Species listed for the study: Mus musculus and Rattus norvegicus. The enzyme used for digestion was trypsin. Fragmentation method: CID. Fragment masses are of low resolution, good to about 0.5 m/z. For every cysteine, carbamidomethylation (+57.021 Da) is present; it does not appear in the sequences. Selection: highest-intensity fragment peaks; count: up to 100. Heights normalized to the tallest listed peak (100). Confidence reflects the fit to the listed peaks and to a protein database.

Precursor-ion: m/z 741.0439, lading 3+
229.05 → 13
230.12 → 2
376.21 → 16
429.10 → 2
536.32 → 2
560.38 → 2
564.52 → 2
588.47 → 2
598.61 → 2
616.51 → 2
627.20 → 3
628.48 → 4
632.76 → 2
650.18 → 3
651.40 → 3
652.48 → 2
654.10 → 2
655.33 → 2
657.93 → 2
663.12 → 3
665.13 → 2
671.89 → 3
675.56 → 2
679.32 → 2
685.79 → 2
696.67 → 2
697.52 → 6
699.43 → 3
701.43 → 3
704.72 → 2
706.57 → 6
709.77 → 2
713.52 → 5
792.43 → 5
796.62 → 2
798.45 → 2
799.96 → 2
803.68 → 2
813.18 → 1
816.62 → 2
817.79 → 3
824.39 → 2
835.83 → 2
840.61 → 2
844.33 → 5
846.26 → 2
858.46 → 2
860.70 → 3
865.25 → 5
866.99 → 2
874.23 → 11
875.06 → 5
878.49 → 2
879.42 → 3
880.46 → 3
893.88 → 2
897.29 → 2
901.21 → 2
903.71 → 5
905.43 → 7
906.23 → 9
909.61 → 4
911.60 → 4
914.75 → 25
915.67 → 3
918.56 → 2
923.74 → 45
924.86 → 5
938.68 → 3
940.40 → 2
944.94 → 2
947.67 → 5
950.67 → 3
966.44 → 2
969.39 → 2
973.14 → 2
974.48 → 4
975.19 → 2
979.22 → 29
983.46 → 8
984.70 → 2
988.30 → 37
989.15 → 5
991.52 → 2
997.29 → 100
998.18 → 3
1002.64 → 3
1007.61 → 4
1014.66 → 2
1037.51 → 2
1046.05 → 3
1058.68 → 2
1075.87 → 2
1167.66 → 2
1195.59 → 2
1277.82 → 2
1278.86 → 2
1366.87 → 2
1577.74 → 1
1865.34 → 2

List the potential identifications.
GNLMGGWKYSTFSGFLVFPL [0.99]

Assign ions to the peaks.
| m/z | ion |
|---|---|
| 229.05 | y_2+ |
| 376.21 | y_3+ |
| 588.47 | y_5+ |
| 792.43 | y_7+ |
| 879.42 | y_8+ |
| 903.71 | y_16++ |
| 844.33 | b_8+ |
| 1007.61 | b_9+ |
| 671.89 | b_12++ |
| 874.23 | b_16++ |
| 923.74 | b_17++ |
| 997.29 | b_18++ |
| 914.75 | b_17-H2O++ |
| 988.30 | b_18-H2O++ |

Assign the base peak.
Ion b_18++ is the peak at m/z 997.29: the first 18 residues (GNLMGGWKYSTFSGFLVF), charge 2+.

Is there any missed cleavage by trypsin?
1 missed: after K8.

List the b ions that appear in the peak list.
b8, b9, b12, b16, b17 and b18.